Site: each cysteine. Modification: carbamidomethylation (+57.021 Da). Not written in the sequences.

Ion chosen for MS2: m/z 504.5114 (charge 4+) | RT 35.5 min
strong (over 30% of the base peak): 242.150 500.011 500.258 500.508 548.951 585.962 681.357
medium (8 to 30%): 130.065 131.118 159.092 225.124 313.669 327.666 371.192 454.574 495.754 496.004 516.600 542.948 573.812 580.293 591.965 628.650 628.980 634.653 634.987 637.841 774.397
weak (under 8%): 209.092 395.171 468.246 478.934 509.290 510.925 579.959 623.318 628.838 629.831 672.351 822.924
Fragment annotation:
509.290	y8(2+)
573.812	y9(2+) +E
637.841	y10(2+) +Q
681.357	y11(2+) +S
454.574	y11(3+)
774.397	y12(2+) +W
516.600	y12(3+)
822.924	y13(2+) +P
548.951	y13(3+)
591.965	y14(3+) +E
634.653	y15(3+) +Q
242.150	b2 +LQ
371.192	b3 +E
468.246	b4 +P
628.838	y10-18(2+)
672.351	y11-18(2+)
225.124	b2-17
500.011	p-18(4+)
500.258	p-17(4+)
159.092	imm W
500.508	p-17(4+) 13C
634.987	y15(3+) 13C
First choice: LQEPWSQEHTYLDKLK (99%)
Monoisotopic mass: 2014.0160 Da; Backbone bonds with an ion: 8 of 15; Observed mass: 2014.016 Da; Order not fixed by the main ion series: H9-K16

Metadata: Precursor fragmentation: HCD. Sample: chemically synthesised peptides.